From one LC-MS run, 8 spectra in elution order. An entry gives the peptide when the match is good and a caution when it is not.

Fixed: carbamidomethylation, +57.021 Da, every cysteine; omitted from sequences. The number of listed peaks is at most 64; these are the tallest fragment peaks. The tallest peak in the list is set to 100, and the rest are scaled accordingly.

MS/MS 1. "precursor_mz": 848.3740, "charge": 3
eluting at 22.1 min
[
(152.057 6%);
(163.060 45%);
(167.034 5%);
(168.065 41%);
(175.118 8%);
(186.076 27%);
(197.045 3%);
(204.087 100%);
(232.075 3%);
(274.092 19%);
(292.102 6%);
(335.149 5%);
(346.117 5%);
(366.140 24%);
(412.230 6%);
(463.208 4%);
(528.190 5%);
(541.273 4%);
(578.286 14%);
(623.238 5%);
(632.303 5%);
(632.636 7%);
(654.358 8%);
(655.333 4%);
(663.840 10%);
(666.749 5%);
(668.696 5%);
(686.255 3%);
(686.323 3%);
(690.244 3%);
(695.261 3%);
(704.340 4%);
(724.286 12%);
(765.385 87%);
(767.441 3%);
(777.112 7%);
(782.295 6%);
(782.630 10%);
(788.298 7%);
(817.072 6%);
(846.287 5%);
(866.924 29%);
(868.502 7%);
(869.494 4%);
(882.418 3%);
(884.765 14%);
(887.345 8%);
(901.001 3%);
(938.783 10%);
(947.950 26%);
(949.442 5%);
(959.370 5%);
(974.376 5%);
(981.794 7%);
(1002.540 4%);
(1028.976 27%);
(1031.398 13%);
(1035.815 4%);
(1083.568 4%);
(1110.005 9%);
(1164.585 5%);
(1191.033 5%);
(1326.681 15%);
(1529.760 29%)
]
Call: CANITIIEHQK with an N-glycan of about 1216 Da, composition not settled, probability 0.90
Annotated peaks:
- oxonium HexNAc-2H2O, 168.065
- oxonium HexNAc-H2O, 186.076
- oxonium HexNAc, 204.087
- b2, 232.075
- b3, 346.117
- oxonium HexHexNAc, 366.140
- y3, 412.230
- oxonium Hex2HexNAc, 528.190
- y4, 541.273
- Y2(3+), 578.286
- Y3(3+), 632.303
- Y3(3+) 13C, 632.636
- y5, 654.358
- Y0(2+), 663.840
- Y4(3+), 686.323
- Y1(2+), 765.385
- y6, 767.441
- Y2(2+), 866.924
- Y3(2+), 947.950
- Y4(2+), 1028.976
- Y5(2+), 1110.005
- Y0, 1326.681
- Y1, 1529.760

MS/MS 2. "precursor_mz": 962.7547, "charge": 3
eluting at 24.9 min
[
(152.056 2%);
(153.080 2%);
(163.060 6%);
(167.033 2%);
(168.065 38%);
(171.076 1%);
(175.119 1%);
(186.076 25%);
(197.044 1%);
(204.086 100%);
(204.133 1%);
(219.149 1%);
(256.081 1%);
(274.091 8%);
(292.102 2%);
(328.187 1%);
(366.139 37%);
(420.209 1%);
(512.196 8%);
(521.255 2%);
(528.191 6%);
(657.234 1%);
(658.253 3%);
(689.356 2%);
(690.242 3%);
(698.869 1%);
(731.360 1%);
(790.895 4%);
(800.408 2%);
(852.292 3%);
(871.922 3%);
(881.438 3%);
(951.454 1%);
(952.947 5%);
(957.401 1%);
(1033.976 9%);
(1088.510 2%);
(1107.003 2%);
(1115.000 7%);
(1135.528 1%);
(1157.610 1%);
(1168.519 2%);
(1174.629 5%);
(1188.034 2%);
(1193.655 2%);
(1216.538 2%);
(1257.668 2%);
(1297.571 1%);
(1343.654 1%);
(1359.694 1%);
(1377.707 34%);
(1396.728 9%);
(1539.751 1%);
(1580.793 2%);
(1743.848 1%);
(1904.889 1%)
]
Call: IVDVNLTSEGK carrying about 1712 Da of N-glycan of unsettled composition, probability 0.90
Annotated peaks:
- oxonium HexNAc-2H2O, 168.065
- oxonium HexNAc-H2O, 186.076
- oxonium HexNAc, 204.086
- y2, 204.133
- b3, 328.187
- oxonium HexHexNAc, 366.139
- y4, 420.209
- oxonium HexHexNAcFuc, 512.196
- y5, 521.255
- oxonium Hex2HexNAc, 528.191
- Y1(2+), 689.356
- y7-NH3, 731.360
- Y2(2+), 790.895
- Y3(2+), 871.922
- Y4(2+), 952.947
- Y5(2+), 1033.976
- Y0, 1174.629
- Y1, 1377.707
- Y2, 1580.793
- Y4, 1904.889

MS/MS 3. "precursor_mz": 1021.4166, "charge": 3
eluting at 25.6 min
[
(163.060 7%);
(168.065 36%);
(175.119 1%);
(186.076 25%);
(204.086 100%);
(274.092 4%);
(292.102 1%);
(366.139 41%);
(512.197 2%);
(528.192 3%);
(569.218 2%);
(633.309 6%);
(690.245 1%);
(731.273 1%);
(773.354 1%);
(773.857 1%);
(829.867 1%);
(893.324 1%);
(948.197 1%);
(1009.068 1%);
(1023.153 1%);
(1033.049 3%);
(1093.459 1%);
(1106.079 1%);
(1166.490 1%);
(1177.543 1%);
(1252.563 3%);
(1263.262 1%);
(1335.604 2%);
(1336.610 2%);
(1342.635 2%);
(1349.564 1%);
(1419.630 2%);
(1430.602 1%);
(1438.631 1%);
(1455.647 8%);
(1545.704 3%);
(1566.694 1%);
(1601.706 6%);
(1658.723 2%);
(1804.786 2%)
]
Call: NFTAADWGQSR carrying about 1810 Da of N-glycan of unsettled composition, probability 0.90
Annotated peaks:
- oxonium HexNAc-2H2O, 168.065
- y1, 175.119
- oxonium HexNAc-H2O, 186.076
- oxonium HexNAc, 204.086
- oxonium HexHexNAc, 366.139
- oxonium HexHexNAcFuc, 512.197
- oxonium Hex2HexNAc, 528.192
- y5, 633.309
- Y2(2+), 829.867
- Y0, 1252.563
- Y1, 1455.647
- Y1+Fuc, 1601.706
- Y2, 1658.723
- Y2+Fuc, 1804.786

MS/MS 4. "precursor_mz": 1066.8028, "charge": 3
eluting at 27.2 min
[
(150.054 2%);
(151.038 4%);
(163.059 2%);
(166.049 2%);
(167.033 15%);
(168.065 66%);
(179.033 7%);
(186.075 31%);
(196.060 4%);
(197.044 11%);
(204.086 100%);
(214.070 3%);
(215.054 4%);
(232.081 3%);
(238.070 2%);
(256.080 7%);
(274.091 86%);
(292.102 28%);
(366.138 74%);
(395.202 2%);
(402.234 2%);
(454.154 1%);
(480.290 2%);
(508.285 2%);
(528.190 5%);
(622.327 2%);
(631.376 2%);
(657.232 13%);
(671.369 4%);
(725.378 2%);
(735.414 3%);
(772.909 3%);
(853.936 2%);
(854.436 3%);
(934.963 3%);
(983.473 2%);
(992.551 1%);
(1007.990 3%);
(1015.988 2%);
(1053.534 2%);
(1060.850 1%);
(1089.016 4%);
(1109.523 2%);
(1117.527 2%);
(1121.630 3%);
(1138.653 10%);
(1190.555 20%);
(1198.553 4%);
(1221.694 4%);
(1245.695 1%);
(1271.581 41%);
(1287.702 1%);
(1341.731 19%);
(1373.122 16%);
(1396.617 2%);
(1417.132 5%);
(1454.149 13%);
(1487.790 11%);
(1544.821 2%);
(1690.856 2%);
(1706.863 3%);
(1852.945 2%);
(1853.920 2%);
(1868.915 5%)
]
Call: GVTHLN[Glycan:HexNAc4Hex5Fuc1NeuAc1]ISGLK, probability 0.90
Annotated peaks:
- oxonium HexNAc-2H2O, 168.065
- oxonium HexNAc-H2O, 186.075
- oxonium HexNAc, 204.086
- oxonium NeuAc-H2O, 274.091
- oxonium NeuAc, 292.102
- oxonium HexHexNAc, 366.138
- b4, 395.202
- a5, 480.290
- b5, 508.285
- oxonium Hex2HexNAc, 528.190
- b6, 622.327
- y6, 631.376
- oxonium HexHexNAcNeuAc, 657.232
- Y1(2+), 671.369
- b7, 735.414
- Y2(2+), 772.909
- Y3(2+), 853.936
- Y3(2+) 13C, 854.436
- Y4(2+), 934.963
- b10, 992.551
- Y5(2+), 1015.988
- Y0, 1138.653
- Y1, 1341.731
- Y1+Fuc, 1487.790
- Y2, 1544.821
- Y2+Fuc, 1690.856
- Y3, 1706.863
- Y4, 1868.915

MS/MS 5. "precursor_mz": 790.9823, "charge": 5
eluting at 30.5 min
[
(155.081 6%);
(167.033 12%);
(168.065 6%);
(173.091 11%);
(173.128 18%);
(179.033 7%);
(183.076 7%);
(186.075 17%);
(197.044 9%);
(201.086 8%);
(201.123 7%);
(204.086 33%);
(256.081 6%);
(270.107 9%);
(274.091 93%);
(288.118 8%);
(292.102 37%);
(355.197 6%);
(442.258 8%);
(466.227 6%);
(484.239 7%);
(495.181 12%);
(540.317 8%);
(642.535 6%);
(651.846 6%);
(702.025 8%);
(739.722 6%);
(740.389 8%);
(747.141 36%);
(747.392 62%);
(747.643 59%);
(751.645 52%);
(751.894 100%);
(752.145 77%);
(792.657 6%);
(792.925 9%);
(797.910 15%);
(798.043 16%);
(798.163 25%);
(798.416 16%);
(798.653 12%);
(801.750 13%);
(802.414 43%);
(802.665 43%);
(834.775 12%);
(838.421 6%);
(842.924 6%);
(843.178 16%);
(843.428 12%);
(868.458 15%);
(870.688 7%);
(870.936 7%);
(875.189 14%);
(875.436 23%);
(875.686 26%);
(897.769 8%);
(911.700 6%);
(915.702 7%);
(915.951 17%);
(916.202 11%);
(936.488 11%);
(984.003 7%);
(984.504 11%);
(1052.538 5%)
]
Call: unassigned

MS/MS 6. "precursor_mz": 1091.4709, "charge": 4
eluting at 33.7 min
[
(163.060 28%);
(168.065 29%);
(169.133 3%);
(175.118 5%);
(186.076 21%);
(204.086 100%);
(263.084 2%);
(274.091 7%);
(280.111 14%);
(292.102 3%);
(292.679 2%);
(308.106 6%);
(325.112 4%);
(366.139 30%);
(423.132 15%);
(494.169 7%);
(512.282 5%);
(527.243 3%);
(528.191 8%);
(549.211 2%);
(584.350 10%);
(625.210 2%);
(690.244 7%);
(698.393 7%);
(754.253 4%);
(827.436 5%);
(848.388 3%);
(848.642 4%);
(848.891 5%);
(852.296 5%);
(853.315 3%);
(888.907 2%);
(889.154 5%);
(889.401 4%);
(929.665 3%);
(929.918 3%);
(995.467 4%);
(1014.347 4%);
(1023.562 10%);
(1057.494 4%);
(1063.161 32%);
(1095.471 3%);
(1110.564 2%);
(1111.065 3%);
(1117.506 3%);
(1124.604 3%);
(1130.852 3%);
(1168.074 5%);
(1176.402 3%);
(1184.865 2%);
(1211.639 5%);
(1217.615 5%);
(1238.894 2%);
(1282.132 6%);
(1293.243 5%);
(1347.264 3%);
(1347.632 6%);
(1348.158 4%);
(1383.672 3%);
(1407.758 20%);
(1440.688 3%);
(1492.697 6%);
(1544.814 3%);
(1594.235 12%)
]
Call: CFDAMEVDALNSSHPVSTPVENPAQIR plus an N-glycan near 1378 Da; its composition is open, probability 0.90
Annotated peaks:
- oxonium HexNAc-2H2O, 168.065
- y1, 175.118
- oxonium HexNAc-H2O, 186.076
- oxonium HexNAc, 204.086
- a2, 280.111
- y5(2+), 292.679
- b2, 308.106
- oxonium HexHexNAc, 366.139
- b3, 423.132
- b4, 494.169
- y9(2+), 512.282
- oxonium Hex2HexNAc, 528.191
- y5, 584.350
- b5, 625.210
- y6, 698.393
- b6, 754.253
- y7, 827.436
- Y2(4+), 848.388
- Y2(4+) 13C, 848.642
- Y2(4+) 13C2, 848.891
- b7, 853.315
- Y3(4+), 888.907
- Y3(4+) 13C, 889.154
- Y3(4+) 13C2, 889.401
- Y0(3+), 995.467
- y9, 1023.562
- Y1(3+), 1063.161
- y10, 1124.604
- Y2(3+), 1130.852
- Y3(3+), 1184.865
- y11, 1211.639
- Y4(3+), 1238.894
- y13, 1407.758
- Y0(2+), 1492.697
- y14, 1544.814
- Y1(2+), 1594.235

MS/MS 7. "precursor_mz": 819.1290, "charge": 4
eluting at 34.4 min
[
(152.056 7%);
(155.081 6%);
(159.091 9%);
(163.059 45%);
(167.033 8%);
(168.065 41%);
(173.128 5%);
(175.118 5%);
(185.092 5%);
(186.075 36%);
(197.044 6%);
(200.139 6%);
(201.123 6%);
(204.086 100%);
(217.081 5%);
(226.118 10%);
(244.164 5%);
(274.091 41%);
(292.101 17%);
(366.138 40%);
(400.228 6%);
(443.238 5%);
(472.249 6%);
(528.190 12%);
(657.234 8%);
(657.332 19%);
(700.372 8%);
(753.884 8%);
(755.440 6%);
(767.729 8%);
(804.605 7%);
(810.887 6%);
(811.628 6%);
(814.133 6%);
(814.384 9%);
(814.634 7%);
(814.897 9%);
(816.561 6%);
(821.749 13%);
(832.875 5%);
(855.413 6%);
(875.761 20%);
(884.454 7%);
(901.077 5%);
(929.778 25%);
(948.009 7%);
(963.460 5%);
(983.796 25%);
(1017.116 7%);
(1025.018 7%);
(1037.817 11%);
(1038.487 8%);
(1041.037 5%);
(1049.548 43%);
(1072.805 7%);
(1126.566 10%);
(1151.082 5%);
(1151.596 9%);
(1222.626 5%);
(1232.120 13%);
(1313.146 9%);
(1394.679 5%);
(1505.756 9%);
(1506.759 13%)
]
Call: no peptide assigned

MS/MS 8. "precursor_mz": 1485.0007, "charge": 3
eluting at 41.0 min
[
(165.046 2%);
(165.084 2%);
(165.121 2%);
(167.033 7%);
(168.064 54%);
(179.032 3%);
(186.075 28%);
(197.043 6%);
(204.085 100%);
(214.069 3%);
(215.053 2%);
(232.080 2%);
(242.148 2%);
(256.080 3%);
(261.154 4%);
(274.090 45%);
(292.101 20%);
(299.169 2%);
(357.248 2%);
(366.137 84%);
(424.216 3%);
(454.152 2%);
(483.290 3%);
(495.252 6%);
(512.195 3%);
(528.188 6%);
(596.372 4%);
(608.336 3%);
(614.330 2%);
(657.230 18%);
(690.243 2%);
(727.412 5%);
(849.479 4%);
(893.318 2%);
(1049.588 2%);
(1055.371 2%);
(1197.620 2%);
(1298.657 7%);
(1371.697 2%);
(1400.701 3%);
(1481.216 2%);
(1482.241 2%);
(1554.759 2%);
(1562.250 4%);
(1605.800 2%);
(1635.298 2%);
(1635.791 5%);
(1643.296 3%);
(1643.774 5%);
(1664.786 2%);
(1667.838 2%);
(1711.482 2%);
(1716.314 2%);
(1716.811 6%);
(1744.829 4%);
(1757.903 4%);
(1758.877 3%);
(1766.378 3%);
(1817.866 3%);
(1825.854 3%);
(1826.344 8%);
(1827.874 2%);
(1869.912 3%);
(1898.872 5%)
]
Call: AIIQGLMPDQN[Glycan:HexNAc4Hex5Fuc1NeuAc1]YTVQIIAYNK, probability 0.90
Annotated peaks:
- oxonium HexNAc-2H2O, 168.064
- oxonium HexNAc-H2O, 186.075
- oxonium HexNAc, 204.085
- int IQ, 242.148
- y2, 261.154
- oxonium NeuAc-H2O, 274.090
- oxonium NeuAc, 292.101
- int IQG, 299.169
- oxonium HexHexNAc, 366.137
- y3, 424.216
- b5, 483.290
- y4, 495.252
- oxonium HexHexNAcFuc, 512.195
- oxonium Hex2HexNAc, 528.188
- b6, 596.372
- y5, 608.336
- oxonium HexHexNAcNeuAc, 657.230
- b7, 727.412
- y7, 849.479
- y9, 1049.588
- Y1(2+), 1298.657
- Y1+Fuc(2+), 1371.697
- Y3(2+), 1481.216
- Y4(2+), 1562.250

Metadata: Peptides were produced with trypsin as the protease. The spectra were recorded with HCD fragmentation.